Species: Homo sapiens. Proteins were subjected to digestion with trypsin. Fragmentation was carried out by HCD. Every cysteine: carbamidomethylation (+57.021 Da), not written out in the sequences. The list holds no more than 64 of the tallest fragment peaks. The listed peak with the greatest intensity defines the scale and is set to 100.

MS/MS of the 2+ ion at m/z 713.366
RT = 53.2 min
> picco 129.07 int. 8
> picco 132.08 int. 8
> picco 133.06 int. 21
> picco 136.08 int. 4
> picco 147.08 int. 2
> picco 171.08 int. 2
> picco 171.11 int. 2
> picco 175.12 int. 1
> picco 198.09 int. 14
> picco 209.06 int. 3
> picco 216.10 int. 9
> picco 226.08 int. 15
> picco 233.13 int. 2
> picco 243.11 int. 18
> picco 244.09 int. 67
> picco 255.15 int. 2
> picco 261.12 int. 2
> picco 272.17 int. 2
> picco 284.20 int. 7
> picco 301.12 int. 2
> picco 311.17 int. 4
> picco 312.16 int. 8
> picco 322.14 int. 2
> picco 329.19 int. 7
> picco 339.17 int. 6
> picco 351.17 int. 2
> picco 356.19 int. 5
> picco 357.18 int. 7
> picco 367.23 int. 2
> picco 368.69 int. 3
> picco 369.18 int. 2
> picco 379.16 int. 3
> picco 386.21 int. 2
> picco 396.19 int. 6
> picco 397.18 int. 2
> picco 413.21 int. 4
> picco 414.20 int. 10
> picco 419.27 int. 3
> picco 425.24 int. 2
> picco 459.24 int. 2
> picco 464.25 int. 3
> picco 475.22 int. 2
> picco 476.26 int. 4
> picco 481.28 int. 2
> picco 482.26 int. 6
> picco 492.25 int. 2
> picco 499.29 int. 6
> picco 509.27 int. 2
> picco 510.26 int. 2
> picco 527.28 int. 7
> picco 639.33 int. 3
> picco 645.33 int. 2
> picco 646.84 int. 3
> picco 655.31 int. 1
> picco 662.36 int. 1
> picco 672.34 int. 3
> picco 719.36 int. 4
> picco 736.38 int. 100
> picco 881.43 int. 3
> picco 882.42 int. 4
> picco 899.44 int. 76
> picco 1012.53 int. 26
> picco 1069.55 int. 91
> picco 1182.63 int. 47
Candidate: N[+0.9840]QLGLYPYFGPR (about even); else NQ[+0.9840]LGLYPYFGPR (about even)
Protein: Hyaluronidase-3 (HYAL3, O43820); Location: 76-87; Observed mass: 1424.717 Da
Annotated peaks (first sequence):
136.08  immonium Y
171.11  internal LG
175.12  y1
216.10  a2
226.08  b2-H2O
233.13  internal YP-CO
244.09  b2
255.15  y2-NH3
261.12  internal YP
272.17  y2
284.20  internal LGL
329.19  y3
339.17  b3-H2O
357.18  b3
368.69  y6++
386.21  a4
396.19  b4-H2O
397.18  b4-NH3
414.20  b4
459.24  y4-NH3
476.26  y4
499.29  a5
509.27  b5-H2O
510.26  b5-NH3
527.28  b5
639.33  y5
672.34  b6-H2O
719.36  y6-NH3
736.38  y6
882.42  y7-NH3
899.44  y7
1012.53  y8
1069.55  y9
1182.63  y10